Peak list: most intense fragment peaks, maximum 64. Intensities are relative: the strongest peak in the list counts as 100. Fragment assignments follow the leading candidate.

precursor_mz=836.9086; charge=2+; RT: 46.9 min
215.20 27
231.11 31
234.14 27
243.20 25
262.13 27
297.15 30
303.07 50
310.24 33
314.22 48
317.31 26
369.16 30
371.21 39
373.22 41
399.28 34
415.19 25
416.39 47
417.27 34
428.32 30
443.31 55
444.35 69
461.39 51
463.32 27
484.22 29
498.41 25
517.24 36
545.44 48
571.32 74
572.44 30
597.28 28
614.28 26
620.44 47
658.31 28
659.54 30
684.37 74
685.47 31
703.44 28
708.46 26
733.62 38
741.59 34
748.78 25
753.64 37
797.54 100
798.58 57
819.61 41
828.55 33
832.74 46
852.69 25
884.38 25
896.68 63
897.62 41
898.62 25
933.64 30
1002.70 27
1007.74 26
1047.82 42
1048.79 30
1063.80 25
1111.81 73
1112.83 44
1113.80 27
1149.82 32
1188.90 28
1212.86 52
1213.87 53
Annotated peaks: 310.24 = y3 +HPG | 571.32 = y5 +M(ox)N | 684.37 = y6 +I | 797.54 = y7 +I | 896.68 = y8 +V | 1111.81 = y10 +SQ | 1212.86 = y11 +T | 314.22 = b4 | 461.39 = b5 +F | 1007.74 = y9-17 | 297.15 = b4-17 | 443.31 = b5-18 | 444.35 = b5-17 | 545.44 = b6-17 | 572.44 = y5 isotope | 685.47 = y6 isotope | 798.58 = y7 isotope | 897.62 = y8 isotope | 1112.83 = y10 isotope
Best match: GAANFTSQVIIM(ox)NHPG
Conf.: high
Next best: nothing close
Modified residues: oxidation on M12; Chemical formula: C72H113N21O23S; Mass error: -0.7 ppm; Share of listed intensity explained: 41%; Bond coverage: 8 of 15; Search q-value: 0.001; Order not fixed by the main ion series: G1-N4, S7-Q8, M12-N13, H14-G16

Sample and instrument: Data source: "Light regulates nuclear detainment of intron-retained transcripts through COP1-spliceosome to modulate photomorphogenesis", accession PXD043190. Species sampled: Arabidopsis thaliana. Experimental condition: genotype: DCS4 overexpression (Flag tag); treatment: immunoprecipitation bait DCS4 (Flag tag). The proteins underwent trypsin digestion. Precursors were fragmented using HCD; instrument: Orbitrap Fusion. MS2 resolution: low (0.5 m/z tolerance).